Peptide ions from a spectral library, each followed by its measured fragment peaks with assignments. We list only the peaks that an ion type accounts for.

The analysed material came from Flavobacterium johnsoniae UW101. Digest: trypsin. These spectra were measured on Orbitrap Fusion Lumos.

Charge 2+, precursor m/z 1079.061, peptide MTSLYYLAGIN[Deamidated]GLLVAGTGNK
233.094 | 2004 = b2 / 284.159 | 3936 = int(TSL-18) / 284.196 | 1783 = int(GLL) /
286.138 | 2405 = int(GIN[Deamidated]) / 299.137 | 1885 = int(YY-28) / 302.116 | 6172 = b3-18 /
302.169 | 1962 = int(TSL) / 318.177 | 1639 = y3 / 327.133 | 2803 = int(YY) /
399.220 | 2056 = int(IN[Deamidated]GL) / 415.198 | 2856 = b4-18 / 419.224 | 2581 = y4 /
476.244 | 6152 = y5 / 529.273 | 1641 = y6-18 / 547.281 | 10000 = y6 /
646.349 | 3164 = y7 / 759.431 | 3572 = y8 / 929.537 | 4336 = y10 /
1044.561 | 2983 = y11 / 1214.668 | 4148 = y13 / 1285.704 | 4595 = y14 /
1398.787 | 2030 = y15 / 1399.791 | 2146 = y15 isotope
Confidence: almost certain, 99%

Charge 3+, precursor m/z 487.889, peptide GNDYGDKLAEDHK
129.101 | 9531 = y1-18 / 130.085 | 1466 = y1-17 / 136.075 | 7275 = immonium Y /
147.112 | 2494 = y1 / 155.044 | 4297 = b2-17 / 172.071 | 5103 = b2 /
244.128 | 1559 = int(DK) / 266.160 | 4275 = y2-18 / 270.071 | 2649 = b3-17 /
284.171 | 9126 = y2 / 287.097 | 3010 = b3 / 399.196 | 2013 = y3 /
414.233 | 2209 = int(GDKL) / 453.171 | 1473 = int(AEDH) / 497.749 | 2469 = y9-18^2 /
506.754 | 5200 = y9^2 / 510.228 | 2013 = y4-18 / 528.238 | 3342 = y4 /
579.279 | 1703 = y10-18^2 / 581.264 | 3567 = y5-18 / 588.284 | 3232 = y10^2 /
599.275 | 10000 = y5 / 636.793 | 1420 = y11-18^2 / 645.798 | 3074 = y11^2 /
694.347 | 2932 = y6-18 / 712.357 | 6377 = y6 / 1012.497 | 1552 = y9
Confidence: almost certain, 99%

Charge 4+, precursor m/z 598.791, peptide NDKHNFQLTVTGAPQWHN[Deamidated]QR
159.075 | 1613 = int(TG) / 173.127 | 2668 = int(TV-28) / 175.118 | 1600 = y1 /
201.122 | 1643 = int(TV) / 226.117 | 2471 = int(PQ) / 230.112 | 1015 = int(TGA) /
303.176 | 8286 = y2 / 418.202 | 1509 = y3 / 434.188 | 1278 = b7-17^2 /
442.701 | 881 = b7^2 / 483.235 | 1089 = int(APQW) / 483.728 | 7485 = y7^2 /
490.731 | 1165 = b8-17^2 / 519.246 | 945 = y8^2 / 540.761 | 1023 = b9-18^2 /
547.756 | 1028 = y9^2 / 555.259 | 3777 = y4 / 647.812 | 901 = y11^2 /
664.280 | 1825 = int(PQWHN[Deamidated]) / 741.337 | 4531 = y5 / 756.334 | 1092 = b6 /
852.372 | 921 = y6-17 / 869.397 | 928 = y6 / 884.396 | 1090 = b7 /
966.447 | 10000 = y7 / 1037.479 | 926 = y8 / 1094.505 | 2874 = y9 /
1195.550 | 2272 = y10
Confidence: almost certain, 98%